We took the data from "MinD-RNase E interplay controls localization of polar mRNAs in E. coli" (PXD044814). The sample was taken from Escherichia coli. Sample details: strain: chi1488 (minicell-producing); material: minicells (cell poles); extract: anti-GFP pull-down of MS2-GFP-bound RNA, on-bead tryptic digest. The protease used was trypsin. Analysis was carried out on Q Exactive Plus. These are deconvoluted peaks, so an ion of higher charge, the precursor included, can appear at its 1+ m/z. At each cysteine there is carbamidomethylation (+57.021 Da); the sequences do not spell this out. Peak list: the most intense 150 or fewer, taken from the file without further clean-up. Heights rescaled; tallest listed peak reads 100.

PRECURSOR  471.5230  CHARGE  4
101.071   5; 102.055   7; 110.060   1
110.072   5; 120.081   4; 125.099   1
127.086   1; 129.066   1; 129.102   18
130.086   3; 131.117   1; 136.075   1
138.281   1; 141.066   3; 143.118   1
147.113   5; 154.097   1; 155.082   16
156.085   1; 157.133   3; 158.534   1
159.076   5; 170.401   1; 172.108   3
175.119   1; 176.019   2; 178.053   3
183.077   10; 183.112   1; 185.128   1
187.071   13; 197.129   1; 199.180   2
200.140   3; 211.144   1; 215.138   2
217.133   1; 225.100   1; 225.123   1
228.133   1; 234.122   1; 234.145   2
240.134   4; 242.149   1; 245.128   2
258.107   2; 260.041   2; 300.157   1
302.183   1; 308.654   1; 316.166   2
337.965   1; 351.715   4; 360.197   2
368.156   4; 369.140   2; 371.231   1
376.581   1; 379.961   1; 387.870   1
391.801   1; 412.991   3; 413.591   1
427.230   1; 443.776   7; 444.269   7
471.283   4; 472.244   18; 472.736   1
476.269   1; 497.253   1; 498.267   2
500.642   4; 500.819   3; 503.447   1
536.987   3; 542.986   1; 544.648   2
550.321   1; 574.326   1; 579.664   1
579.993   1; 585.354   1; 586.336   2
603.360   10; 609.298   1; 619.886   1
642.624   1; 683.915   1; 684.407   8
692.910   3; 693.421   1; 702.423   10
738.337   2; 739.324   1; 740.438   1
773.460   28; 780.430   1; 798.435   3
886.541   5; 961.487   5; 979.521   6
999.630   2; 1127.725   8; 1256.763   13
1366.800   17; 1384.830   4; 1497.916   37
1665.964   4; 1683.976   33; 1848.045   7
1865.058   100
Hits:
- QAGELQEKLIAVNRVSK [99%]
Mods: none
Monoisotopic mass: 1882.0636 Da
Precursor error: -0.4 ppm
Intensity explained: 54%
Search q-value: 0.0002
Neutral mass: 1882.063 Da
Ions assigned: 101.07 a1, 102.06 Imm-E, 129.07 internal-AG, 129.10 y1-H2O, 130.09 y1-NH3, 147.11 y1, 157.13 internal-IA-CO, 159.08 internal-GE-CO, 172.11 a2, 183.08 b2-NH3, 185.13 internal-IA, 187.07 internal-GE, 234.15 y2, 242.15 internal-LQ, 258.11 internal-QE, 300.16 internal-GEL, 302.18 y5++, 351.72 y6++, 368.16 b4-H2O, 369.14 b4-NH3, 371.23 internal-EKL, 376.58 y10+++, 443.78 y8++, 542.99 y14+++, 579.66 b16+++, 586.34 y5-NH3, 603.36 y5, 609.30 b6-H2O, 619.89 y11-H2O++, 683.92 y12-H2O++, 684.41 y6-H2O, 692.91 y12++, 702.42 y6, 738.34 b7-H2O, 739.32 b7-NH3, 773.46 y7, 886.54 y8, 979.52 b9-H2O, 999.63 y9, 1127.73 y10, 1256.76 y11, 1366.80 y12-H2O, 1384.83 y12, 1497.92 y13, 1665.96 y15-H2O, 1683.98 y15